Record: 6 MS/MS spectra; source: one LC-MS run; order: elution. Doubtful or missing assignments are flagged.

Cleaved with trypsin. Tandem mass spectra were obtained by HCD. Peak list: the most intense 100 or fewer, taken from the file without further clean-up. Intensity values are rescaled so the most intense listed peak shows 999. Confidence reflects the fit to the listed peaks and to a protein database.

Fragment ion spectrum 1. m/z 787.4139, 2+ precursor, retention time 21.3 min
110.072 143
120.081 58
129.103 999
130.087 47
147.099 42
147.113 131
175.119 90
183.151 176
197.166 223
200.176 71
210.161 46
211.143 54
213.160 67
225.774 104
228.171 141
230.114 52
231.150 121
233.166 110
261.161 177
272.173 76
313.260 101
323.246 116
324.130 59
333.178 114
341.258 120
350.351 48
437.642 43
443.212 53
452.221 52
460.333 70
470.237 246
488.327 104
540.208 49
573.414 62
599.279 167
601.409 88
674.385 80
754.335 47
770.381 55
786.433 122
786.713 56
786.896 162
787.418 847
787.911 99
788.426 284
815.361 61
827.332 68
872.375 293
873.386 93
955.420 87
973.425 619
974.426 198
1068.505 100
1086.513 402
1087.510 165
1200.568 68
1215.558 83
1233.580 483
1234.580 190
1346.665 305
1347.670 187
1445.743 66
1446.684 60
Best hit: KVIFITGTDEHGEK 99%
Mass error: -1.0 ppm
Order not shown by the fragments: T8-D9, G12-E13
Peaks accounted for: 110.07 [imm(H)], 120.08 [imm(F)], 129.10 [y1-H2O], 130.09 [y1-NH3], 147.11 [y1], 200.18 [a2], 210.16 [b2-H2O], 211.14 [b2-NH3], 213.16 [internal VI], 228.17 [b2], 233.17 [internal IF-CO], 261.16 [internal IF], 313.26 [a3], 323.25 [b3-H2O], 324.13 [internal EHG], 333.18 [y3], 341.26 [b3], 452.22 [y4-H2O], 460.33 [a4], 470.24 [y4], 488.33 [b4], 573.41 [a5], 599.28 [y5], 601.41 [b5], 787.42 [precursor++], 815.36 [y7], 872.38 [y8], 955.42 [y9-H2O], 973.43 [y9], 974.43 [y9 13C], 1068.51 [y10-H2O], 1086.51 [y10], 1087.51 [y10 13C], 1215.56 [y11-H2O], 1233.58 [y11], 1234.58 [y11 13C], 1346.67 [y12], 1347.67 [y12 13C], 1445.74 [y13]

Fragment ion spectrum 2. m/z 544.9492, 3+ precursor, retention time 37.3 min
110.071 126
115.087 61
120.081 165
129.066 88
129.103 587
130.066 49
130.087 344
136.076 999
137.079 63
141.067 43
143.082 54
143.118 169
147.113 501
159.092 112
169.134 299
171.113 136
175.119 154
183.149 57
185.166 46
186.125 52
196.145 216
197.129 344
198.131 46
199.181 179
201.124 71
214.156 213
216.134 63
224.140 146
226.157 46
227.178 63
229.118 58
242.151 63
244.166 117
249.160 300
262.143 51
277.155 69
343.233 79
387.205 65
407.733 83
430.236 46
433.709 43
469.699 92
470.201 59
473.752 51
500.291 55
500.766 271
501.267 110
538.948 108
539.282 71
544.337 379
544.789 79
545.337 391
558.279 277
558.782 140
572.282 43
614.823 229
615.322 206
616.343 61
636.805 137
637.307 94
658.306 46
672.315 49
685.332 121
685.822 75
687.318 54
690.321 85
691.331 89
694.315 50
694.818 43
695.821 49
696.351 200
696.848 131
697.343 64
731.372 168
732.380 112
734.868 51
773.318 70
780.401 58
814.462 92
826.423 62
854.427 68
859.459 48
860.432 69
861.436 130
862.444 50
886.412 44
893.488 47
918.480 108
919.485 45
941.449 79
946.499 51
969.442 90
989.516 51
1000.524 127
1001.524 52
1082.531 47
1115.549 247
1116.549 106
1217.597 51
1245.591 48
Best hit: QLYIDGEWREPVK 99%
Mass error: -3.0 ppm
Order not shown by the fragments: Q1-L2, G6-E7, W8-E10, P11-V12
Peaks accounted for: 129.10 [y1-H2O], 130.09 [y1-NH3], 136.08 [imm(Y)], 137.08 [imm(Y) 13C], 147.11 [y1], 159.09 [imm(W)], 169.13 [internal PV-CO], 197.13 [internal PV], 198.13 [internal PV 13C], 201.12 [internal ID-CO], 214.16 [a2], 224.14 [b2-H2O], 229.12 [internal ID], 242.15 [b2], 249.16 [internal LY-CO], 277.16 [internal LY], 343.23 [y3], 387.21 [b3-H2O], 407.73 [y6++], 500.29 [b4-H2O], 500.77 [y8++], 501.27 [y8++ 13C], 538.95 [precursor-H2O+++], 539.28 [precursor-H2O+++ 13C], 558.28 [y9++], 558.78 [y9++ 13C], 572.28 [b9-H2O++], 614.82 [y10++], 615.32 [y10++ 13C], 636.81 [b10-H2O++], 637.31 [b10-H2O++ 13C], 685.33 [b11-H2O++], 685.82 [b11-NH3++], 696.35 [y11++], 696.85 [y11++ 13C], 697.34 [y11++ 13C2], 734.87 [b12-H2O++], 814.46 [y6], 1000.52 [y8], 1001.52 [y8 13C], 1115.55 [y9], 1116.55 [y9 13C]

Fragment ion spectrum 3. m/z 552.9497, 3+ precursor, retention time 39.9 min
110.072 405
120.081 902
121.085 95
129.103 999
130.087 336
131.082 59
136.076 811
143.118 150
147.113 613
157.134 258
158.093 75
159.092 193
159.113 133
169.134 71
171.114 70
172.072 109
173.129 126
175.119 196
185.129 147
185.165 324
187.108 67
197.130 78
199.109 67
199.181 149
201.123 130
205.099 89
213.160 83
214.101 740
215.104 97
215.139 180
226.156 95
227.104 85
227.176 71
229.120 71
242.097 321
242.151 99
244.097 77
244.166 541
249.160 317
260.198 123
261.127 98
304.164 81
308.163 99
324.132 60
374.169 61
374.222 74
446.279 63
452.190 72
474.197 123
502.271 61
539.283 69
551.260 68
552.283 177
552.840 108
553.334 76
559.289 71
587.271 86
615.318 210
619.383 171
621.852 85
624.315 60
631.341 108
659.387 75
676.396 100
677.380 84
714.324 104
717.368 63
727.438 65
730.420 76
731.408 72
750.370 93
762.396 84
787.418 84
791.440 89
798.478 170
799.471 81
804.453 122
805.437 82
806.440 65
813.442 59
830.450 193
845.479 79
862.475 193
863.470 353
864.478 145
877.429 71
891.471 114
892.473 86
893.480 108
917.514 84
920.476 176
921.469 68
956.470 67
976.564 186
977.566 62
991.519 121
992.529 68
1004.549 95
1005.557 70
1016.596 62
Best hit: NGDQPEFIHPYIVK 70%; alternatively NGDQPEFIHPYLVK 30%
These differ only by I and L, which have the same mass.
Peaks accounted for (top candidate): 110.07 [imm(H)], 120.08 [imm(F)], 121.09 [imm(F) 13C], 129.10 [y1-H2O], 130.09 [y1-NH3], 136.08 [imm(Y)], 147.11 [y1], 172.07 [b2], 374.17 [internal PEF], 619.38 [y5], 621.85 [y10++], 624.32 [internal PEFIH], 1016.60 [y8]

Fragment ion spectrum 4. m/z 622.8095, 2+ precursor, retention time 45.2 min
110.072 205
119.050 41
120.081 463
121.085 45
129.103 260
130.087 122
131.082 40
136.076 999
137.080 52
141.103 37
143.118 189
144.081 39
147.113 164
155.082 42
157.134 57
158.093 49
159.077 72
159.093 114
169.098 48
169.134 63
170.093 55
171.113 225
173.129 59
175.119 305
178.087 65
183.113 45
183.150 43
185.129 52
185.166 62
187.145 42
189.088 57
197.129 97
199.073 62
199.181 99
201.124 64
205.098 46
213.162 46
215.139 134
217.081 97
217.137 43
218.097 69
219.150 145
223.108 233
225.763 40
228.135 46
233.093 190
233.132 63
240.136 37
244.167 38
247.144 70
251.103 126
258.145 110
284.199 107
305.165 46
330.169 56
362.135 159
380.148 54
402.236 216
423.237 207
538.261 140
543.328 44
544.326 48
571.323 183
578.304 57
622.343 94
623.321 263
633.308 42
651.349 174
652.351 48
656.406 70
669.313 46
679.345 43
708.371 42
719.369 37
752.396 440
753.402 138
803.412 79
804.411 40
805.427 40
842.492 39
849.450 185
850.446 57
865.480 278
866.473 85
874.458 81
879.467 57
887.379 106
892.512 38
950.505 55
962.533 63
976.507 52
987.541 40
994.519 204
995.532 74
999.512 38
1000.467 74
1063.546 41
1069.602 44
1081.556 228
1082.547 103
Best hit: YSELTLDTFR 99%
Mass error: -3.2 ppm
Order not shown by the fragments: T8-F9
Peaks accounted for: 120.08 [imm(F)], 121.09 [imm(F) 13C], 136.08 [imm(Y)], 137.08 [imm(Y) 13C], 158.09 [y1-NH3], 175.12 [y1], 187.15 [internal LT-CO], 189.09 [internal SE-CO], 197.13 [internal LT-H2O], 199.07 [internal SE-H2O], 215.14 [internal LT], 217.08 [internal SE], 223.11 [a2], 233.09 [b2-H2O], 251.10 [b2], 305.17 [y2-NH3], 330.17 [internal SEL], 362.14 [b3-H2O], 380.15 [b3], 423.24 [y3], 538.26 [y4], 651.35 [y5], 652.35 [y5 13C], 752.40 [y6], 753.40 [y6 13C], 865.48 [y7], 976.51 [y8-H2O], 994.52 [y8], 1063.55 [y9-H2O], 1081.56 [y9]

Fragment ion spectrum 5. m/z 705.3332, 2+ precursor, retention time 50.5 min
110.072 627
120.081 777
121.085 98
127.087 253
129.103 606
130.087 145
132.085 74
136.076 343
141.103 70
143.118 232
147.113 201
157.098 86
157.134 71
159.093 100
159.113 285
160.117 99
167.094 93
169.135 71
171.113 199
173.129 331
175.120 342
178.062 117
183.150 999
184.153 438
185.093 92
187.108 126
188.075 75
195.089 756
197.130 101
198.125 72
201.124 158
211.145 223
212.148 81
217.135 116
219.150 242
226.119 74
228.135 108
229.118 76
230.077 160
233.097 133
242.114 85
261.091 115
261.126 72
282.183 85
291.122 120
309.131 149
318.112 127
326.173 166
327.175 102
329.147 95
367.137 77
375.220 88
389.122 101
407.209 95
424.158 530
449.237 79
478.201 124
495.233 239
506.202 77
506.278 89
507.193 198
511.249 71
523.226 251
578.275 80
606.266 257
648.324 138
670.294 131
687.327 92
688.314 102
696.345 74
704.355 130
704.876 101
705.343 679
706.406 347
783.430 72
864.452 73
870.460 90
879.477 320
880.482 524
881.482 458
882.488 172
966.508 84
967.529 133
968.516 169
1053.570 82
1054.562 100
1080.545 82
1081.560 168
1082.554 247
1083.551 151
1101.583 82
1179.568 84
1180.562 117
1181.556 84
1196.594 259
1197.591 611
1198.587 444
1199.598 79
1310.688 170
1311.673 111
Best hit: MEGVENFDIDLK 90%
Mass error: -1.8 ppm
Order not shown by the fragments: M1-E2, V4-E5, N6-I9, D10-L11
Peaks accounted for: 120.08 [imm(F)], 121.09 [imm(F) 13C], 129.10 [y1-H2O], 130.09 [y1-NH3], 147.11 [y1], 233.10 [a2], 261.09 [b2], 318.11 [b3], 375.22 [y3], 864.45 [y7]

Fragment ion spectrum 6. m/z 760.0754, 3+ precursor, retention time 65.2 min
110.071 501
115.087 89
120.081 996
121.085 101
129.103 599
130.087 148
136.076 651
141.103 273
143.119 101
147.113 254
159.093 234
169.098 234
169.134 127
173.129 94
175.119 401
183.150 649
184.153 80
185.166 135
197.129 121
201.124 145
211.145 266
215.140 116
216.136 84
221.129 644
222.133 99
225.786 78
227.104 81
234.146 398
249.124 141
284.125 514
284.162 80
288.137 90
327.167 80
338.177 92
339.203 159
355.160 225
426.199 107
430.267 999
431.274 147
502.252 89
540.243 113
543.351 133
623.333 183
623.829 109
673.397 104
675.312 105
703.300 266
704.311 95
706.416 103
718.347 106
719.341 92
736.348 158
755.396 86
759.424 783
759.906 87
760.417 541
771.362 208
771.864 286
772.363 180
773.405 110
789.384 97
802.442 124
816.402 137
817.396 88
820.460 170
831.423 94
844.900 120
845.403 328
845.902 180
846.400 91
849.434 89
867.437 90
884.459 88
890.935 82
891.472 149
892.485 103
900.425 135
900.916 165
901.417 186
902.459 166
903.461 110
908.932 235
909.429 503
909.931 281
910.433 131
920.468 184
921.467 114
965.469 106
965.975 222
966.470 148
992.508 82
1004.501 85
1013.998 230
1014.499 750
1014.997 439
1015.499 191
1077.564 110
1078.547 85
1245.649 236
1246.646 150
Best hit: FTGITSELAIPADAANYIPVSK 90%
Mass error: +6.6 ppm
Order not shown by the fragments: F1-T2, G3-E7, P11-A12, D13-A15, P19-V20
Peaks accounted for: 120.08 [imm(F)], 121.09 [imm(F) 13C], 129.10 [y1-H2O], 130.09 [y1-NH3], 136.08 [imm(Y)], 147.11 [y1], 216.14 [y2-H2O], 221.13 [a2], 222.13 [a2 13C], 234.15 [y2], 249.12 [b2], 284.13 [internal PAD], 284.16 [internal PVS], 288.14 [b3-H2O], 355.16 [internal PADA], 426.20 [internal PADAA], 430.27 [y4], 431.27 [y4 13C], 540.24 [internal PADAAN], 543.35 [y5], 623.33 [y12++], 623.83 [y12++ 13C], 706.42 [y6], 718.35 [b7-H2O], 736.35 [b7], 802.44 [y7-H2O], 820.46 [y7], 831.42 [b8-H2O], 849.43 [b8], 892.49 [a9], 902.46 [b9-H2O], 903.46 [b9-H2O 13C], 920.47 [b9], 921.47 [b9 13C], 1077.56 [y10], 1245.65 [y12], 1246.65 [y12 13C]